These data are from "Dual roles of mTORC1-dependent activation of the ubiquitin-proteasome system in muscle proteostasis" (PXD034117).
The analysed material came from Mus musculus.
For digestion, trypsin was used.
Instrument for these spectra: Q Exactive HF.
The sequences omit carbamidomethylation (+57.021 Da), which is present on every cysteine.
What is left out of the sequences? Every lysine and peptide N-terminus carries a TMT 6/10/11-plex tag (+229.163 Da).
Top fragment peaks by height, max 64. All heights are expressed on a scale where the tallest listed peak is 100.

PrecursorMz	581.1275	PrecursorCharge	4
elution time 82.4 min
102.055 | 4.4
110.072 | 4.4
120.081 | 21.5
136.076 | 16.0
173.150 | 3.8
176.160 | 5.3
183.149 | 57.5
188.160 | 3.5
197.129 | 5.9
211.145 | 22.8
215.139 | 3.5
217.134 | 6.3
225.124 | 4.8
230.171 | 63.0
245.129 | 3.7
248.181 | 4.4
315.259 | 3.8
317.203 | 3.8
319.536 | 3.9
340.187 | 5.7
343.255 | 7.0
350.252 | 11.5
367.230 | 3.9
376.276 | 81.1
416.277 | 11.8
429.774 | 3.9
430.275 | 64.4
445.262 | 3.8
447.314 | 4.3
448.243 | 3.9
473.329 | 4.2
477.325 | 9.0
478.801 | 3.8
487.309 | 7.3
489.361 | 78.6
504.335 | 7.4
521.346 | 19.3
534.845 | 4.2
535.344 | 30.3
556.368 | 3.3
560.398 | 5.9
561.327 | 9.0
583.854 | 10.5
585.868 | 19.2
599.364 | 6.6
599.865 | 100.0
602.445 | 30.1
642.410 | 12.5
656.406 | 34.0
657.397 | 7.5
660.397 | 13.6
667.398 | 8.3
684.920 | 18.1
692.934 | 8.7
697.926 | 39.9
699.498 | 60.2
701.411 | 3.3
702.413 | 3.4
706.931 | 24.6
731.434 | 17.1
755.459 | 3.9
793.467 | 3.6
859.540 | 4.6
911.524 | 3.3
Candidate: SQGKPIELTPLPLLK (confidence 0.99)
Molecular formula: C100[13C]12H192N21[15N]3O27
Precursor error: +4.6 ppm
Intensity explained: 70%
Protein: Serine/threonine-protein phosphatase 2A 56 kDa regulatory subunit epsilon isoform (Ppp2r5e, Q61151)
Residues: 38-52
Precursor neutral mass: 2320.481 Da
Explained peaks: Imm-E 102.055 | int PI-CO 183.149 | int LT-H2O 197.129 | int PI 211.145 | int LT 215.139 | cleaved tag 230.171 | b1 317.203 | int PIE 340.187 | y4 2+ 350.252 | y1 376.276 | b4 2+ 430.275 | b2 445.262 | b5 2+ 478.801 | y2 489.361 | b6 2+ 535.344 | b7 2+ 599.865 | y3 602.445 | b8 2+ 656.406 | b9-H2O 2+ 697.926 | y4 699.498 | b9 2+ 706.931 | b10 2+ 755.459 | b4 859.540